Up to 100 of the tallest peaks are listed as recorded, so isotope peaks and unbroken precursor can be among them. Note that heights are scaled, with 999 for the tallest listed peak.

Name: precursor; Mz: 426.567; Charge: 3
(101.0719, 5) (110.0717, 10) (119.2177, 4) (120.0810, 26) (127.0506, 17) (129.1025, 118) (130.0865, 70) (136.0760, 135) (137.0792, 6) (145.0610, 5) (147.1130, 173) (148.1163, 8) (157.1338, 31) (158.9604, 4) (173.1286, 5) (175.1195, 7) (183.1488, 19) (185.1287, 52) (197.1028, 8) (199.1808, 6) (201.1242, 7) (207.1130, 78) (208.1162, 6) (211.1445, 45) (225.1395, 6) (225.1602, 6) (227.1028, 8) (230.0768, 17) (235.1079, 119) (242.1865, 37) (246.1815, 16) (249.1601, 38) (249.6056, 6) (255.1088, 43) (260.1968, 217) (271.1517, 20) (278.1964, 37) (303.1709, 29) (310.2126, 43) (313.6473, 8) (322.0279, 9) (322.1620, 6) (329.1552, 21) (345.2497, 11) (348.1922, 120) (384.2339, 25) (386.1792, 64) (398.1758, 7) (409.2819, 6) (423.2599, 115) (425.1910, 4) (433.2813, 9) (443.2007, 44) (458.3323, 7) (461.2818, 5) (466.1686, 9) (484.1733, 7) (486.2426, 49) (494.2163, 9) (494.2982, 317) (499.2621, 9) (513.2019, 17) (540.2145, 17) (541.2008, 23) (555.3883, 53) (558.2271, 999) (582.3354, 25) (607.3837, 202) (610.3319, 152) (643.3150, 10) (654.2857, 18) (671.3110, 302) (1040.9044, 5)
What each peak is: 147.1130: y1 +K, 260.1968: y2 +L, 423.2599: y3 +Y, 494.2982: y4 +A, 607.3837: y5 +I, 329.1552: b2 +(cam)-DR, 443.2007: b3 +N, 558.2271: b4 +D, 671.3110: b5 +L, 129.1025: y1-H2O, 130.0865: y1-NH3, 242.1865: y2-H2O, 540.2145: b4-H2O, 541.2008: b4-NH3, 654.2857: b5-NH3, 145.0610: a1, 643.3150: a5, 157.1338: int(IA-CO), 185.1287: int(IA), 207.1130: int(AY-CO), 230.0768: int(ND), 235.1079: int(AY), 271.1517: int(RN), 348.1922: int(IAY), 386.1792: int(RND), 499.2621: int(RNDL), 136.0760: immonium Y, 137.0792: immonium Y iso1, 148.1163: y1 iso1, 208.1162: int(AY-CO) iso1
Best candidate: (cam)-DRNDLIAYLK
Confidence: 70%
Competing matches: anything else, probability 30%
Measured neutral mass: 1276.679 Da

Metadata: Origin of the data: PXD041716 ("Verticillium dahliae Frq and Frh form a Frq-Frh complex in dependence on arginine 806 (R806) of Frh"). The sample derives from Verticillium dahliae JR2. Sample details: strain: JR2; material: mycelium; medium: simulated xylem medium; time: 2 days; extract: GFP pull-down eluate. Proteins were proteolysed with trypsin. Acquisition was done on Q Exactive HF. Fragments with a clear isotope pattern were recalculated as singly charged ions.